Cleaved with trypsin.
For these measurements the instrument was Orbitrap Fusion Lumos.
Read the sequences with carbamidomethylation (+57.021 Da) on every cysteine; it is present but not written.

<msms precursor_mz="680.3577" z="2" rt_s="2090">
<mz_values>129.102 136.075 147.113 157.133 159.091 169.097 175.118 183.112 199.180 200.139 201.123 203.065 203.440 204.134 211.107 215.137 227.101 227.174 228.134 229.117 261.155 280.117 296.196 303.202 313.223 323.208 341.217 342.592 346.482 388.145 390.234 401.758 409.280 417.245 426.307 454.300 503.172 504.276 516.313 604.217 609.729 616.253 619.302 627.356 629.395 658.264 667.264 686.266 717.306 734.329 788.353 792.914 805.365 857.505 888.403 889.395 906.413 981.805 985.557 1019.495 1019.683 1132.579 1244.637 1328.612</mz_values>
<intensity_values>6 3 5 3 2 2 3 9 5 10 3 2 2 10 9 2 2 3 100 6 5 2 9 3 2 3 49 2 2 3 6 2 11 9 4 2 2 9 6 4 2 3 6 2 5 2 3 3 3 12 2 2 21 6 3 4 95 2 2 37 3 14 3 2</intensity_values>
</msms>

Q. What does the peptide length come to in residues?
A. A total of 13 residues.

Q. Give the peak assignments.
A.
- y1, 147.113
- y2, 204.134
- y3, 303.202
- y4, 390.234
- y5, 504.276
- y6, 619.302
- y7, 734.329
- y8, 805.365
- y9, 906.413
- y10, 1019.495
- y11, 1132.579
- b2, 228.134
- b3, 341.217
- b4, 454.300
- y1-H2O, 129.102
- y7-NH3, 717.306
- y9-H2O, 888.403
- y9-NH3, 889.395
- b2-NH3, 211.107
- b3-H2O, 323.208
- a2, 200.139
- a3, 313.223
- a4, 426.307
- LI-CO internal, 199.180
- IT internal, 215.137
- LI internal, 227.174

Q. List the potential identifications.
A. LNLITADDNSVGK
Probability: 0.99
Next best: none close
Probable co-eluting peptide: IDSGQDIIVGVNK (2+, m/z 679.37): b2 229.117, y2 261.155, y4 417.245, y5 516.313, b6 616.253, y6 629.395, y8 857.505, y12 1244.637